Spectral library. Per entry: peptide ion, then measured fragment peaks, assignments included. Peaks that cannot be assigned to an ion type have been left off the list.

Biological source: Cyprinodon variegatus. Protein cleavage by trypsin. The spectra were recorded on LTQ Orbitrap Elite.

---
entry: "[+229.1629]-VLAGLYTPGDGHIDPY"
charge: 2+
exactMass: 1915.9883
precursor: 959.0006
MZ: [110.071, 136.076, 230.170, 279.134, 301.245, 329.239, 442.324, 513.360, 570.380, 655.470, 683.466, 846.529, 947.572]
y: [100, 22, 64, 19, 27, 35, 25, 34, 67, 38, 88, 58, 75]
label: ["imm(H)", "imm(Y)", "cleaved tag", "y2", "a1", "b1", "b2", "b3", "b4", "a5", "b5", "b6", "b7"]
Certainty: almost certain

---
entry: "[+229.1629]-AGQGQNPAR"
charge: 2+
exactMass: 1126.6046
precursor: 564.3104
MZ: [101.071, 112.087, 158.093, 175.119, 229.130, 230.170, 273.212, 300.130, 301.207, 314.147, 321.670, 326.182, 343.210, 358.229, 371.167, 428.191, 440.226, 457.252, 458.293, 486.287, 526.284, 543.309, 585.309, 642.331, 643.375, 671.367, 757.413, 767.402, 770.390, 785.411, 827.413, 1127.612]
y: [5, 3, 6, 45, 8, 41, 11, 3, 11, 3, 2, 36, 21, 13, 6, 3, 16, 5, 5, 18, 4, 24, 3, 8, 19, 33, 8, 3, 4, 48, 17, 100]
label: ["imm(Q)", "imm(R-NH3)", "y1-NH3", "y1", "y4++", "cleaved tag", "a1", "internal GQN", "b1", "internal QGQ", "y6++", "y3-NH3", "y3", "b2", "internal GQGQ", "internal QGQN", "y4-NH3", "y4", "a3", "b3", "b4-NH3", "b4", "y5", "y6", "a5", "b5", "a6", "b6-H2O", "y7", "b6", "y8", "precursor"]
Certainty: almost certain

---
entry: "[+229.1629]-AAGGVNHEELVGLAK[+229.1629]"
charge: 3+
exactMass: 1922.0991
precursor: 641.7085
MZ: [102.055, 110.071, 224.114, 230.170, 239.114, 241.082, 243.134, 249.098, 252.110, 259.092, 267.109, 270.182, 273.213, 301.208, 344.249, 372.176, 372.245, 376.276, 378.140, 381.154, 396.153, 429.265, 447.313, 474.249, 486.287, 538.769, 557.361, 560.398, 585.356, 617.419, 671.403, 699.398, 716.486, 808.459, 819.434, 829.571, 836.457, 937.506, 948.474, 958.612, 965.500, 1066.544, 1077.519, 1087.650, 1094.534, 1207.627]
y: [2, 72, 3, 43, 2, 1, 1, 1, 3, 4, 4, 1, 2, 8, 1, 2, 4, 19, 4, 1, 3, 4, 22, 1, 26, 1, 17, 8, 29, 40, 11, 100, 18, 20, 16, 6, 33, 16, 10, 3, 54, 9, 10, 3, 47, 4]
label: ["imm(E)", "imm(H)", "internal NH-CO", "cleaved tag", "internal HE-CO", "internal EE-H2O", "internal EL", "internal HE-H2O", "internal NH", "internal EE", "internal HE", "internal LVG", "a1", "b1", "a2", "internal EEL", "b2", "y1", "internal HEE-H2O", "internal NHE", "internal HEE", "b3", "y2", "b8-H2O++", "b4", "b9-H2O++", "a5", "y3", "b5", "y4", "a6", "b6", "y5", "a7", "b7-NH3", "y6", "b7", "a8", "b8-NH3", "y7", "b8", "a9", "b9-NH3", "y8", "b9", "b10"]
Certainty: almost certain

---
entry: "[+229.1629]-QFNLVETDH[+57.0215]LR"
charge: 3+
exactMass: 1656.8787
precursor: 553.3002
MZ: [101.071, 102.055, 110.071, 120.081, 175.119, 228.134, 230.170, 241.645, 262.118, 282.118, 288.203, 308.172, 310.114, 330.234, 358.229, 411.162, 465.257, 477.301, 482.283, 488.269, 505.297, 540.203, 591.346, 597.310, 619.340, 698.356, 704.429, 732.424, 809.386, 810.375, 827.399, 909.434, 926.469]
y: [3, 11, 11, 25, 19, 4, 39, 5, 3, 4, 12, 10, 7, 19, 66, 7, 17, 10, 40, 3, 52, 9, 31, 8, 100, 12, 25, 26, 6, 4, 42, 4, 17]
label: ["imm(Q)", "imm(E)", "imm(H)", "imm(F)", "y1", "internal NL", "cleaved tag", "y3++", "internal FN", "internal DH[+57.0215]-CO", "y2", "internal H[+57.0215]L", "internal DH[+57.0215]", "a1", "b1", "internal TDH[+57.0215]", "y3-NH3", "a2", "y3", "b2-NH3", "b2", "internal ETDH[+57.0215]", "a3", "y4", "b3", "y5", "a4", "b4", "y6-H2O", "y6-NH3", "y6", "y7-NH3", "y7"]
Certainty: highly likely

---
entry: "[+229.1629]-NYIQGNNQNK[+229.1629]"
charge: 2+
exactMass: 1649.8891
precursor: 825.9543
MZ: [136.076, 230.170, 316.218, 344.213, 376.275, 479.282, 490.319, 507.277, 592.365, 618.375, 620.361, 720.422, 732.416, 748.415, 805.432, 886.453, 903.485, 919.478, 1014.505]
y: [6, 100, 19, 54, 21, 40, 11, 63, 7, 9, 21, 6, 6, 11, 6, 6, 20, 11, 8]
label: ["imm(Y)", "cleaved tag", "a1", "b1", "y1", "a2", "y2", "b2", "a3", "y3", "b3", "a4", "y4", "b4", "b5", "y6-NH3", "y6", "b6", "y7-NH3"]
Certainty: almost certain

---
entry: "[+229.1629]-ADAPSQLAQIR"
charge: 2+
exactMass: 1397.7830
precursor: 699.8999
MZ: [101.071, 158.092, 175.119, 230.170, 271.176, 273.212, 288.203, 295.140, 301.207, 313.151, 313.187, 384.188, 388.240, 416.235, 426.234, 459.276, 487.271, 487.299, 497.272, 584.323, 600.386, 625.330, 643.362, 653.346, 671.356, 728.443, 771.420, 781.404, 797.463, 799.414, 815.474, 895.503, 912.523, 966.532, 983.562, 1098.590, 1111.588, 1398.790]
y: [19, 15, 45, 80, 10, 14, 8, 15, 17, 26, 8, 6, 6, 79, 14, 17, 58, 7, 13, 12, 7, 4, 5, 18, 23, 5, 18, 14, 6, 55, 9, 5, 40, 8, 100, 15, 5, 72]
label: ["imm(Q)", "y1-NH3", "y1", "cleaved tag", "y2-NH3", "a1", "y2", "internal PSQ-H2O", "b1", "internal PSQ", "internal QLA", "internal APSQ", "a2", "b2", "internal PSQL", "a3", "b3", "y4", "internal PSQLA", "b4", "y5", "internal PSQLAQ", "a5", "b5-H2O", "b5", "y6", "a6", "b6-H2O", "y7-H2O", "b6", "y7", "y8-NH3", "y8", "y9-NH3", "y9", "y10", "b9", "precursor"]
Certainty: almost certain